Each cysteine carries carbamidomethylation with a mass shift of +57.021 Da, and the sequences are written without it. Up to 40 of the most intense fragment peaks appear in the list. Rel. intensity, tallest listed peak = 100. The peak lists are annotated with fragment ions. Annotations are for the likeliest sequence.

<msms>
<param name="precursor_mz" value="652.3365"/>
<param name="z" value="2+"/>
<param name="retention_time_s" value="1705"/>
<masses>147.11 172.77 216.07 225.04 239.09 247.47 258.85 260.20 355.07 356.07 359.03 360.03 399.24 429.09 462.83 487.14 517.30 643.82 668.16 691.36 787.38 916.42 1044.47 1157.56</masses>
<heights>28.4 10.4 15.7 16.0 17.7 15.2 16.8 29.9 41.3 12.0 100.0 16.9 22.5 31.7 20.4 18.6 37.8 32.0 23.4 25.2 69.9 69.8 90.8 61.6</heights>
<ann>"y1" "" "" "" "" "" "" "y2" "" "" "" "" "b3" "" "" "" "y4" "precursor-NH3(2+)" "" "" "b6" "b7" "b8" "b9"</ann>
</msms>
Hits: {"REILCDEQLK": 0.99}
Theoretical neutral mass: 1302.6602 Da; Bond coverage: 5 of 9; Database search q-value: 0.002; Measured neutral mass: 1302.658 Da; Order not fixed by the main ion series: R1-I3, L4-D6

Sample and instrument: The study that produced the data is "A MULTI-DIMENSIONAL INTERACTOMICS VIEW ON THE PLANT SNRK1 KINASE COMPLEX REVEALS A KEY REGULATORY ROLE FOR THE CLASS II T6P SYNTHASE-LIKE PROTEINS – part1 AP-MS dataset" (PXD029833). The sample is from Arabidopsis thaliana. The protease here was trypsin.